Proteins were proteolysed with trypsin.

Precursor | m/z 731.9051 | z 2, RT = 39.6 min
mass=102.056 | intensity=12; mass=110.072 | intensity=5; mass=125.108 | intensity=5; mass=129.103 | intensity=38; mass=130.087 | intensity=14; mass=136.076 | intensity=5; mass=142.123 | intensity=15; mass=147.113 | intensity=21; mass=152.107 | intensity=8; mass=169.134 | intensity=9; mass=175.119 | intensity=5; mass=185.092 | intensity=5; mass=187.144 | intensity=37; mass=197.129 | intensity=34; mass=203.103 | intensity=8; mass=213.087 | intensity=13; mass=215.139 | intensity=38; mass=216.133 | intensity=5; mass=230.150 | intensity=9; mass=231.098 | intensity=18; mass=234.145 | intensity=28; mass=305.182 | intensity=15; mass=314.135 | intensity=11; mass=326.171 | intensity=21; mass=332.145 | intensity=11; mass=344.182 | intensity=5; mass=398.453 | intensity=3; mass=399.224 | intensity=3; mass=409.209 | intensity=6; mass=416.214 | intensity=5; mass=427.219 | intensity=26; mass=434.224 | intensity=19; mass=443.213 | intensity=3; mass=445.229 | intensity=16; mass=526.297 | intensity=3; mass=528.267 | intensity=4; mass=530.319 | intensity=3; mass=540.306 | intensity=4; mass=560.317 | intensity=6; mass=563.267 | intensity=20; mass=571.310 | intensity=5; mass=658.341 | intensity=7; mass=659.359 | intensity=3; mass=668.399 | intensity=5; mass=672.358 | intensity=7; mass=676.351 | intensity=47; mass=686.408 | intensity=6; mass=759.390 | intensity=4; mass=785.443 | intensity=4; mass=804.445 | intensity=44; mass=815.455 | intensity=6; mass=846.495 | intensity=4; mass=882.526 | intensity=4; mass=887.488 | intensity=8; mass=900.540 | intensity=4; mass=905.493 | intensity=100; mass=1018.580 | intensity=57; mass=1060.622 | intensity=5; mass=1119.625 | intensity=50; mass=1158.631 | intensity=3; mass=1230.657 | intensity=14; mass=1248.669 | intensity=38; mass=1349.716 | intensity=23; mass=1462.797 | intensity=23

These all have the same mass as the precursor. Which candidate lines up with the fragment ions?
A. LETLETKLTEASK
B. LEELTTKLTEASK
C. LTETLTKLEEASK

Chosen: C (LTETLTKLEEASK). Looking at matched b and y ions, we get 10 for A, 7 for B and 19 for C.

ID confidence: 99%
Ion assignments:
* 147.11 = y(1)
* 234.15 = y(2)
* 305.18 = y(3)
* 434.22 = y(4)
* 563.27 = y(5)
* 676.35 = y(6)
* 804.45 = y(7)
* 905.49 = y(8)
* 1018.58 = y(9)
* 1119.63 = y(10)
* 560.32 = y(10)^2
* 1248.67 = y(11)
* 1349.72 = y(12)
* 215.14 = b(2)
* 344.18 = b(3)
* 445.23 = b(4)
* 659.36 = b(6)
* 900.54 = b(8)
* 1158.63 = b(10)
* 129.10 = y(1)-H2O
* 130.09 = y(1)-NH3
* 216.13 = y(2)-H2O
* 416.21 = y(4)-H2O
* 658.34 = y(6)-H2O
* 887.49 = y(8)-H2O
* 1230.66 = y(11)-H2O
* 197.13 = b(2)-H2O
* 326.17 = b(3)-H2O
* 427.22 = b(4)-H2O
* 540.31 = b(5)-H2O
* 882.53 = b(8)-H2O
* 187.14 = a(2)
* 1462.80 = p
* 203.10 = int(TE-CO)
* 213.09 = int(TE-H2O)
* 230.15 = int(TK)
* 231.10 = int(TE)
* 314.14 = int(TET-H2O)
* 332.15 = int(TET)
* 443.21 = int(LEEA)
* 102.06 = immonium E